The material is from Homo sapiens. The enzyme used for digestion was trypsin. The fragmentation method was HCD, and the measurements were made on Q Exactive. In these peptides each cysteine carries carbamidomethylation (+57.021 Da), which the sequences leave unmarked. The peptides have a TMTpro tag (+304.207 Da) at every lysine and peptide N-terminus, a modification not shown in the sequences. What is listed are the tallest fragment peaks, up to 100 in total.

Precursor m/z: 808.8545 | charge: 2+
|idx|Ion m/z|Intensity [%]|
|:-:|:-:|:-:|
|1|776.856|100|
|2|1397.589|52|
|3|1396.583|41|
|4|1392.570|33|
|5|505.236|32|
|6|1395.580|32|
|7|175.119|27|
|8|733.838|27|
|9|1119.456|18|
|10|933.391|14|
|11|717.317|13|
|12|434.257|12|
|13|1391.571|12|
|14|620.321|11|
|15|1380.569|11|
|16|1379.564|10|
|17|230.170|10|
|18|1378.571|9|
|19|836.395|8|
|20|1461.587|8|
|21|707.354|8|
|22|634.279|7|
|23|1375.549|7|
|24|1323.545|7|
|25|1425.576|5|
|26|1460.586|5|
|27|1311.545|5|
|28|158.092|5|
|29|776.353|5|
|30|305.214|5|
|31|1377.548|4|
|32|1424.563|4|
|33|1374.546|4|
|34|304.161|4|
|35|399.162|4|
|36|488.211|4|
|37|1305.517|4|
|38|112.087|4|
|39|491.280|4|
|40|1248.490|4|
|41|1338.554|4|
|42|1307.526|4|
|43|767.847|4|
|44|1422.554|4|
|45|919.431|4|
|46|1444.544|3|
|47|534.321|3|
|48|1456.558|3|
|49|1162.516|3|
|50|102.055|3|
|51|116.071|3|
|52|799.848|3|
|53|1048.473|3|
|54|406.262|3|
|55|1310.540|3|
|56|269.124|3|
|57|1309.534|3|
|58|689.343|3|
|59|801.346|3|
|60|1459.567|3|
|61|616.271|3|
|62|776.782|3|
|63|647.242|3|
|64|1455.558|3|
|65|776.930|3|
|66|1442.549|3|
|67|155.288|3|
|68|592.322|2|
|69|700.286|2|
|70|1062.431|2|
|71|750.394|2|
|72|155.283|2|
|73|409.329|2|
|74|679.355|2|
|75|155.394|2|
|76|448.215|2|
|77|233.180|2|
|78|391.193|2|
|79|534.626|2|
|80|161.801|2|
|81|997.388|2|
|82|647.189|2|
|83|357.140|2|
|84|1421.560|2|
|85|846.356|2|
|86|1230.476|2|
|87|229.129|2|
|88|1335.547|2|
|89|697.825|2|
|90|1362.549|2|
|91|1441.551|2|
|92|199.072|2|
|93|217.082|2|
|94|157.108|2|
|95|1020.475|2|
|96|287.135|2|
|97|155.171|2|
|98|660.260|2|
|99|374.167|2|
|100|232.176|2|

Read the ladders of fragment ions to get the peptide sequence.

Precursor neutral mass is 1615.694 Da (m/z 808.8545, charge state 2+).

y ladder, starting at 19.018 for water plus a proton, read from the C-terminus:
y1 175.119: +156.101 = R
y2 304.161: +129.042 = E
y3 391.193: +87.032 = S
y4 448.215: +57.022 = G
y5 505.236: +57.021 = G
y6 634.279: +129.043 = E
y? 997.388: +363.109 = an unresolved gap
Subtracting the last y ion from MH+: 619.31 = perhaps E + W, after taking off the terminal +304.21 (order unknown)

b ladder, read from the N-terminal end, beginning with a proton (1.007):
b1 434.257: +433.250 = E with the terminal +304.21
b2 491.280: +57.023 = G
b3 620.321: +129.041 = E
b4 707.354: +87.033 = S
b5 836.395: +129.041 = E

Between the cleavages of b 836.395 and y 634.279, by the precursor mass: 147.04 = M(+15.99)

The matching peptide is EGESEM(+15.99)EGGSER; 1615.696 Da is its calculated mass.

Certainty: 0.99
Fragment matches:
E immonium: 102.055
R-NH3 immonium: 112.087
y1-H2O: 157.108
y1-NH3: 158.092
y1: 175.119
y2-NH3: 287.135
y2: 304.161
whole tag: 305.214
y3-NH3: 374.167
y3: 391.193
a1: 406.262
b1: 434.257
y4: 448.215
y5-NH3: 488.211
b2: 491.280
y5: 505.236
a3: 592.322
y6-H2O: 616.271
b3: 620.321
y6: 634.279
a4: 679.355
b4-H2O: 689.343
b4: 707.354
y7-CH4SO: 717.317
prec-CH4SO^2: 776.856
prec-H2O^2: 799.848
b5: 836.395
y8-CH4SO: 846.356
b6-CH4SO: 919.431
y9-CH4SO: 933.391
y9: 997.388
b7-CH4SO: 1048.473
y10-CH4SO: 1062.431
y11-CH4SO: 1119.456
b9-CH4SO: 1162.516